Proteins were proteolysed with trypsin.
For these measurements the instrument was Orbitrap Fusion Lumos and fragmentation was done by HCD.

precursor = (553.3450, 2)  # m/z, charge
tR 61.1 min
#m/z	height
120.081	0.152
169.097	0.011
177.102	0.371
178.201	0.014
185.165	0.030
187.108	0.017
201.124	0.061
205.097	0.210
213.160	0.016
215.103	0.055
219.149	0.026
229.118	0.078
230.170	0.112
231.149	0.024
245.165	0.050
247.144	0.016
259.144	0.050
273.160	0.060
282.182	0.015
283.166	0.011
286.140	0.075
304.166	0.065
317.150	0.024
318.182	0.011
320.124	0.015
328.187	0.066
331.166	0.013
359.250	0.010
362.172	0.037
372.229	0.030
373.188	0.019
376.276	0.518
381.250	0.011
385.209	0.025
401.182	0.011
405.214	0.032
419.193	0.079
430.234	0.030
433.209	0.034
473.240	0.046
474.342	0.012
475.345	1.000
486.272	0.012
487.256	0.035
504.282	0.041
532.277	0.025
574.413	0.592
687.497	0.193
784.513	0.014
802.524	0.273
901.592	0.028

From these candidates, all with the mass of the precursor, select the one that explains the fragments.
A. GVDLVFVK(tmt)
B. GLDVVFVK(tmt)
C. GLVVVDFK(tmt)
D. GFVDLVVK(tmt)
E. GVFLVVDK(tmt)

D - GFVDLVVK(tmt). Ion matches (b and y): 3 for A, 4 for B, 1 for C, 10 for D and 3 for E.

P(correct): 99%
Fragment matches: 120.081 [Imm-F]; 177.102 [a2]; 185.165 [int. LV-CO]; 187.108 [int. VD-CO]; 201.124 [int. DL-CO]; 205.097 [b2]; 213.160 [int. LV]; 215.103 [int. VD]; 219.149 [int. FV-CO]; 229.118 [int. DL]; 230.170 [cleaved tag]; 247.144 [int. FV]; 304.166 [b3]; 328.187 [int. VDL]; 359.250 [y1-NH3]; 362.172 [int. FVD]; 376.276 [y1]; 401.182 [b4-H2O]; 419.193 [b4]; 475.345 [y2]; 504.282 [a5]; 532.277 [b5]; 574.413 [y3]; 687.497 [y4]; 784.513 [y5-H2O]; 802.524 [y5]; 901.592 [y6]